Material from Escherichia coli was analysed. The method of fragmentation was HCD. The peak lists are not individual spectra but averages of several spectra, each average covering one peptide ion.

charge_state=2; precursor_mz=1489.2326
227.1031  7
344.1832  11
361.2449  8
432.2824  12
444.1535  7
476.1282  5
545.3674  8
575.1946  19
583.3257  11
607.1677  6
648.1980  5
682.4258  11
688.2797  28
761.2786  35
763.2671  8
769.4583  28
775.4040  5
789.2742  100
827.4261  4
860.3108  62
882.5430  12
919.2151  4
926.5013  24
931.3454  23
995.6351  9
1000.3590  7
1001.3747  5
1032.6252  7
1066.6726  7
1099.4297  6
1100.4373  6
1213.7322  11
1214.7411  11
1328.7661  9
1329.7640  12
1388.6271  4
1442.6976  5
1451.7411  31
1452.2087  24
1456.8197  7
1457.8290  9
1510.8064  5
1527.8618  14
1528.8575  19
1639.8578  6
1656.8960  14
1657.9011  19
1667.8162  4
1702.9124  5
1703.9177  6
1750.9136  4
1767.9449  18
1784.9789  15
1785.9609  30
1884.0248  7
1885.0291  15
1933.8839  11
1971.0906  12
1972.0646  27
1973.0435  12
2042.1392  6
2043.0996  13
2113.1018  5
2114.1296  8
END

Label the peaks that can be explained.
361.2449 is y3 +TLK, 432.2824 is y4 +A, 545.3674 is y5 +I, 682.4258 is y6 +H, 769.4583 is y7 +S, 882.5430 is y8 +I, 995.6351 is y9 +L, 1066.6726 is y10 +A, 1213.7322 is y11 +F, 1328.7661 is y12 +D, 1456.8197 is y13 +Q, 1527.8618 is y14 +A, 1656.8960 is y15 +E, 1784.9789 is y16 +Q, 1884.0248 is y17 +V, 1639.8578 is y15-17, 1767.9449 is y16-17, 444.1535 is b5-17, 575.1946 is b6-17, 688.2797 is b7-17, 1214.7411 is y11 isotope, 1329.7640 is y12 isotope, 1457.8290 is y13 isotope, 1528.8575 is y14 isotope, 1657.9011 is y15 isotope, 1785.9609 is y16 isotope, 1885.0291 is y17 isotope

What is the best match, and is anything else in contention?
QTGCAMLC(+57.02)AASVQEAQDFALISHIATLK
Match confidence: almost certain, 99%

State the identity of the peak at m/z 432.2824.
At m/z 432.2824 the ion is y4, which denotes the last 4 residues (ATLK), charge 1+.

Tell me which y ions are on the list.
y3, y4, y5, y6, y7, y8, y9, y10, y11, y12, y13, y14, y15, y16 and y17.